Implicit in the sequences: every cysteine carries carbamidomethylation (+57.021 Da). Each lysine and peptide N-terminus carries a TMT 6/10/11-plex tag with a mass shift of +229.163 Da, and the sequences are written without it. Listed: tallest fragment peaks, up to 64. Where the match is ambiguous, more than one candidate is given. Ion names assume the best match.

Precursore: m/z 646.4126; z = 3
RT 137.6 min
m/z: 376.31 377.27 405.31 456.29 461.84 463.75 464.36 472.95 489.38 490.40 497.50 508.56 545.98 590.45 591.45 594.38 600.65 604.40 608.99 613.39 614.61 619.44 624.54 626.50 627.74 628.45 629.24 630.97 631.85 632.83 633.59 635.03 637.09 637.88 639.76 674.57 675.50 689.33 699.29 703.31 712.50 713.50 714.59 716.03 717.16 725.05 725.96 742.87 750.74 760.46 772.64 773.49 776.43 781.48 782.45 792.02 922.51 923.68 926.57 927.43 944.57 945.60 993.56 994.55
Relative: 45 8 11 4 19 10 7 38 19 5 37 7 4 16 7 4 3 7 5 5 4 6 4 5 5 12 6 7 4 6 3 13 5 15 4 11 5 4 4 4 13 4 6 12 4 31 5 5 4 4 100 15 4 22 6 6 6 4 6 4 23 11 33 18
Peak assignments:
y1: 376.31
y1+i: 377.27
b5^2: 405.31
b2: 456.29
b6^2: 461.84
y7^2: 472.95
y2: 489.38
y2+i: 490.40
b7^2: 497.50
y3: 590.45
y3+i: 591.45
y10^2: 613.39
b11^2: 674.57
b4: 712.50
b4+i: 713.50
b12-H2O^2: 716.03
b12^2: 725.05
y5: 760.46
b13-H2O^2: 772.64
b13^2: 781.48
y7: 944.57
y7+i: 945.60
b7: 993.56
b7+i: 994.55
Interpretation: LLQQPLAPSGLTLK, 99%
Calculated monoisotopic mass: 1936.2127 Da; Intensity explained: 68%; Protein match: Rhomboid domain-containing protein 2 (RHBDD2, Q6NTF9); Observed mass: 1936.216 Da; Peptide ends: one end was not made by the enzyme

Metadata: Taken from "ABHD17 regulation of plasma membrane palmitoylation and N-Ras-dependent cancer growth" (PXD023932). The sample was obtained from Homo sapiens. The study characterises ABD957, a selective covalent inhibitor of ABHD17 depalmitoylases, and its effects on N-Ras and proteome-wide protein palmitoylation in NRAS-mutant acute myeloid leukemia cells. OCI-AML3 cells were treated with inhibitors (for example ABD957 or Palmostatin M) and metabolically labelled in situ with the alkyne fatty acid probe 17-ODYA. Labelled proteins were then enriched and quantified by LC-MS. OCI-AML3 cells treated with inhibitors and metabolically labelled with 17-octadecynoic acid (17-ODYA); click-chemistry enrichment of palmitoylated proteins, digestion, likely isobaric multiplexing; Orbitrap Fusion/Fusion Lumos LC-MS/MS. Recorded for this sample: strain: OCI-AML3; material: cells. Protein digestion was performed with trypsin. Fragmentation | CID. Fragment masses are of low resolution, good to about 0.5 m/z.